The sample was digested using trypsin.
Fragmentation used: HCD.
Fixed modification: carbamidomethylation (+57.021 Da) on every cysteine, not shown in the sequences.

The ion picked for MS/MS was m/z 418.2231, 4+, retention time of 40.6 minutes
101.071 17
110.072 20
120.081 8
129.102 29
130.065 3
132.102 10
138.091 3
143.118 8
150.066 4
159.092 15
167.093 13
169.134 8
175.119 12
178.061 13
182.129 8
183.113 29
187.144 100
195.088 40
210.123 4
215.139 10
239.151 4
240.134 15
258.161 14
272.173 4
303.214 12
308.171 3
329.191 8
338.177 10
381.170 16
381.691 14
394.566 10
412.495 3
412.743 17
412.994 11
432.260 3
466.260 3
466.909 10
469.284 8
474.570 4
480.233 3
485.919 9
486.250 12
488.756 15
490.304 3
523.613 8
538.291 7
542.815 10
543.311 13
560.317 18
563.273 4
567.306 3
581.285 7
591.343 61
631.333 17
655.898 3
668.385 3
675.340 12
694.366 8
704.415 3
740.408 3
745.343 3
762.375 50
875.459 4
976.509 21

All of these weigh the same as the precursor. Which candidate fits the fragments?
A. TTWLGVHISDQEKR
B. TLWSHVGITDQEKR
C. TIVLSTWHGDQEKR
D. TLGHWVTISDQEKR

Choose D, TLGHWVTISDQEKR. Matched b and y fragment ions: 10 for A, 9 for B, 9 for C and 18 for D.

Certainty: very high, 99%
Ion assignments: [(101.071, "immonium Q"), (110.072, "immonium H"), (159.092, "immonium W"), (167.093, "internal GH-CO"), (175.119, "y1"), (187.144, "a2"), (195.088, "internal GH"), (215.139, "b2"), (303.214, "y2"), (308.171, "internal LGH"), (338.177, "y5 2+"), (381.170, "internal GHW"), (381.691, "y6 2+"), (432.260, "y3"), (466.909, "y11 3+"), (480.233, "internal GHWV"), (485.919, "y12 3+"), (486.250, "y12 3+ isotope"), (488.756, "y8 2+"), (523.613, "y13 3+"), (538.291, "y9 2+"), (560.317, "y4"), (631.333, "y10 2+"), (675.340, "y5"), (694.366, "b6"), (745.343, "y6-NH3"), (762.375, "y6"), (875.459, "y7"), (976.509, "y8")]